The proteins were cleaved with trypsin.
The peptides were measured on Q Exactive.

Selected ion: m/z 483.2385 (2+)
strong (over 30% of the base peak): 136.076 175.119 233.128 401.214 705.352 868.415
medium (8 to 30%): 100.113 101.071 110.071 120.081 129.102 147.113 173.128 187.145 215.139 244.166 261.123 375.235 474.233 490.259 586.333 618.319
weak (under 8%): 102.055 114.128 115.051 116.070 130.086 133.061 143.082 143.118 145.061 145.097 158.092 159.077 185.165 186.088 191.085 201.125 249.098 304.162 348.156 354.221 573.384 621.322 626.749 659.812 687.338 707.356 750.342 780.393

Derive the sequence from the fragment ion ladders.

For the precursor at m/z 483.2385 in charge state 2+, the neutral mass is 964.462 Da.

y series from the C-terminal end, starting value H2O + H+ (19.018):
y1 175.119: +156.101 = R
y3 375.235: +200.116 = possibly L/I + S, or T + V (order not shown)
y4 490.259: +115.024 = D
y5 618.319: +128.060 = Q
y6 705.352: +87.033 = S
y7 868.415: +163.063 = Y
Last y ion to whole peptide (MH+): 97.05 = P

b series, read from the N-terminus, beginning at a proton (1.007):
b2 261.123: +260.116 = possibly L/I + M(+15.99), or P + Y (order not shown)
b3 348.156: +87.033 = S

These steps get as far as PYSQD[200.116 Da]R, leaving the gaps open.

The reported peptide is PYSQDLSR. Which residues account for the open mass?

LS accounts for the 200.116 gap (calc. 200.116).
Its calculated mass is 964.461 Da, and the precursor gives 964.462.

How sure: almost certain, 99%
Peaks accounted for: y6 (705.35), a2 (233.13), y7 (868.42), immonium Y (136.08), y1 (175.12), b2 (261.12), y3 (375.24), y5 (618.32), immonium Q (101.07), y4 (490.26), internal LS-CO (173.13), precursor-H2O^2 (474.23), y6-H2O (687.34), internal LS (201.13), b3 (348.16), y1-NH3 (158.09)